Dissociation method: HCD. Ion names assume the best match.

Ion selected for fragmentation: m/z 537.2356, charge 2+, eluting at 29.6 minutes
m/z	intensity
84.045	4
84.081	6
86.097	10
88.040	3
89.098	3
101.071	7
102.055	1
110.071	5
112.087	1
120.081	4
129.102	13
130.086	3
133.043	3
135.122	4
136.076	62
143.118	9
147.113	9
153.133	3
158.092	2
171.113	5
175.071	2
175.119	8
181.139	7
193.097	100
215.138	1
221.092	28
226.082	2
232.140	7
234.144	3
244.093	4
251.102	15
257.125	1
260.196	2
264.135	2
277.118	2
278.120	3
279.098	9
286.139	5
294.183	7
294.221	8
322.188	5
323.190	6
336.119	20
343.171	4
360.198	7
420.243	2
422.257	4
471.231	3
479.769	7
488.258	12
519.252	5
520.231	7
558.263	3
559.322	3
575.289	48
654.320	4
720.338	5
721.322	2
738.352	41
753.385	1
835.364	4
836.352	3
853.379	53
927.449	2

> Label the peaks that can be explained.
mz,ion
175.119,y1
232.140,y2
360.198,y3
488.258,y4
575.289,y5
738.352,y6
853.379,y7
221.092,b2
336.119,b3
158.092,y1-NH3
343.171,y3-NH3
471.231,y4-NH3
558.263,y5-NH3
720.338,y6-H2O
721.322,y6-NH3
835.364,y7-H2O
836.352,y7-NH3
193.097,a2
251.102,internal YS
257.125,internal QQ
279.098,internal YD
84.045,immonium Q-NH3
88.040,immonium D
101.071,immonium Q
112.087,immonium R-NH3
136.076,immonium Y

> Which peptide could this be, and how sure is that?
1) GYDYSQQGR [firm]

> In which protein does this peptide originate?
Protein YIPF5 (YIPF5, Q969M3), residues 41 to 49.

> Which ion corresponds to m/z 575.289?
m/z 575.289 represents y5, namely the last 5 residues (SQQGR), charge 1+.